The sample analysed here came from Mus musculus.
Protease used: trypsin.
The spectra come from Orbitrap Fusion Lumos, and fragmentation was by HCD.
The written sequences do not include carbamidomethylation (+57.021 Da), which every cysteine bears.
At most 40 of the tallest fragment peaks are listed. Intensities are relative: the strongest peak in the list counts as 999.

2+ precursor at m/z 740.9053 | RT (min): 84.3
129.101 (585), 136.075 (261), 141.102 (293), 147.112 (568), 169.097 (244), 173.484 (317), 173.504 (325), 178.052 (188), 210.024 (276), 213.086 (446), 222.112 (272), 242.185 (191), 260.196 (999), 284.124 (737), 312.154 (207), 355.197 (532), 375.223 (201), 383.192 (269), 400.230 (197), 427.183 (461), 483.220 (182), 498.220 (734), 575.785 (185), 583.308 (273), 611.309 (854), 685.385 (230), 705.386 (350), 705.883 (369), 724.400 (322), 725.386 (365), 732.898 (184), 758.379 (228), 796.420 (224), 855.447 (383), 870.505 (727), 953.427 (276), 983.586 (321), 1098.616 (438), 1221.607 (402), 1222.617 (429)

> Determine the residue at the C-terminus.
Lysine, K.

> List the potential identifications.
APDVDIKGPNVDIK
Assignment confidence: secure, 99%
Runners-up: none

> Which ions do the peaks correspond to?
{"147.112": "y1", "260.196": "y2", "375.223": "y3", "685.385": "y6", "870.505": "y8", "983.586": "y9", "1098.616": "y10", "705.386": "y13(2+)", "169.097": "b2", "284.124": "b3", "383.192": "b4", "498.220": "b5", "611.309": "b6", "796.420": "b8", "1221.607": "b12", "129.101": "y1-H2O", "242.185": "y2-H2O", "724.400": "y7-H2O", "725.386": "y7-NH3", "141.102": "a2", "355.197": "a4", "583.308": "a6", "213.086": "internal PD", "312.154": "internal PDV", "427.183": "internal PDVD", "705.883": "y13(2+) 13C", "1222.617": "b12 13C"}

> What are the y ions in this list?
y1, y2, y3, y6, y8, y9, y10 and y13.